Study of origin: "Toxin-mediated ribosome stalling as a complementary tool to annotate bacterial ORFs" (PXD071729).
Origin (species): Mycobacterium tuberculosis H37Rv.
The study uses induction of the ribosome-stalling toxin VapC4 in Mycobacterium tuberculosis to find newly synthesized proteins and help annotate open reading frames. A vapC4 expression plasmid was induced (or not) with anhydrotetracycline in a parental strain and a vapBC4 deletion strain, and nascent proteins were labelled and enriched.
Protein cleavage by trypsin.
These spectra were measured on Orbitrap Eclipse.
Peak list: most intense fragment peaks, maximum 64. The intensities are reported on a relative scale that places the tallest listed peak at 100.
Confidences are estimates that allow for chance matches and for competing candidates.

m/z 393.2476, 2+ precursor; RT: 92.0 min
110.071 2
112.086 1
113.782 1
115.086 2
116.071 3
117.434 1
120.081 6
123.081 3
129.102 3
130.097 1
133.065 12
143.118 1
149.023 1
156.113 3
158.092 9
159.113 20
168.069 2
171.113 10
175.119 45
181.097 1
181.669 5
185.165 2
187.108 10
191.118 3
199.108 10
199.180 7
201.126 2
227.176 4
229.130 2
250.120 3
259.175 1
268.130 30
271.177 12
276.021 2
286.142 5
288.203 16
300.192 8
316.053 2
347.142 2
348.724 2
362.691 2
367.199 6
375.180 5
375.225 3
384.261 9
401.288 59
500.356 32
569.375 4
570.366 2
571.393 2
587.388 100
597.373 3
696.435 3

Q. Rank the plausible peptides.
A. [+42.0106]-GVSVIIR (0.99)

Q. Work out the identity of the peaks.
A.
175.119  y1+
288.203  y2+
401.288  y3+
500.356  y4+
587.388  y5+
199.108  b2+
286.142  b3+
158.092  y1-NH3+
271.177  y2-NH3+
384.261  y3-NH3+
569.375  y5-H2O+
570.366  y5-NH3+
181.097  b2-H2O+
268.130  b3-H2O+
367.199  b4-H2O+
171.113  a2+
159.113  int(VS-CO)
187.108  int(VS)
199.180  int(II-CO)
227.176  int(II)
300.192  int(SVI)
112.086  imm R-NH3

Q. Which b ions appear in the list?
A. b2 and b3.

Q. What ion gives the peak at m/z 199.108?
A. m/z 199.108 is identified as b2+, representing the first 2 residues (GV), charge 1+.

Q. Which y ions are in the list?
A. y1, y2, y3, y4 and y5.

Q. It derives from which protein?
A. Possible transcriptional regulatory protein (Rv2621c, I6Y187), residues 2 to 8.